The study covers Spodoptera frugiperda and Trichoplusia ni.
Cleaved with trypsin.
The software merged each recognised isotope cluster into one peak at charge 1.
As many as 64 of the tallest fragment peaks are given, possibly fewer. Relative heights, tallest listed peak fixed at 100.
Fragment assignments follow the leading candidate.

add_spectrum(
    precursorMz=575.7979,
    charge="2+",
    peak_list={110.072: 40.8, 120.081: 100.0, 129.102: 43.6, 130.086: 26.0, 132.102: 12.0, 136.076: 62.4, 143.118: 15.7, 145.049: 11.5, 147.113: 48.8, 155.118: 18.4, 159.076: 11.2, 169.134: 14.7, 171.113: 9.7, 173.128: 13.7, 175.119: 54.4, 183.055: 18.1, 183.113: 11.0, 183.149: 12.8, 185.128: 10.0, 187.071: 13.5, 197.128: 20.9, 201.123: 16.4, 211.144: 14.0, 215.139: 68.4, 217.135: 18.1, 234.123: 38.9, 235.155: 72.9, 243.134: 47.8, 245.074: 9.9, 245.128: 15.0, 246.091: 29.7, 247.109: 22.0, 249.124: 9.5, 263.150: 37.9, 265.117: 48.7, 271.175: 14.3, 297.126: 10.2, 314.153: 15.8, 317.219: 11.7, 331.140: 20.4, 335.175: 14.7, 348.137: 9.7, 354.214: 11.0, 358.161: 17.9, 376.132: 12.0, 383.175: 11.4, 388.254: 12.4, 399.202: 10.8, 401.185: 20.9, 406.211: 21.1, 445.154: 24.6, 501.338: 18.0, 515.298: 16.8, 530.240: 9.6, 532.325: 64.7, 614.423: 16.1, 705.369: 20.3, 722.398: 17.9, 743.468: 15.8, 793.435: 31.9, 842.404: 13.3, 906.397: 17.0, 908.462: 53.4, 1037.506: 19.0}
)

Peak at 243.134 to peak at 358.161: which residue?
The difference is 115.027, which corresponds to aspartate (D), residue mass 115.027.

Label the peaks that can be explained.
{"175.119": "y1", "532.325": "y4", "722.398": "y5", "793.435": "y6", "908.462": "y7", "1037.506": "y8", "243.134": "b2", "358.161": "b3", "271.175": "y2-17", "515.298": "y4-17", "705.369": "y5-17", "215.139": "a2", "120.081": "immonium F"}

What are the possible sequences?
LEDAW(+3.99)PFIR
Posterior probability: 90%

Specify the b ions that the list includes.
b2 and b3.

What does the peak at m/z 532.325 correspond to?
Assignment for m/z 532.325: y4, i.e. the last 4 residues (PFIR), charge 1+.

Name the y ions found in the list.
y1, y4, y5, y6, y7 and y8.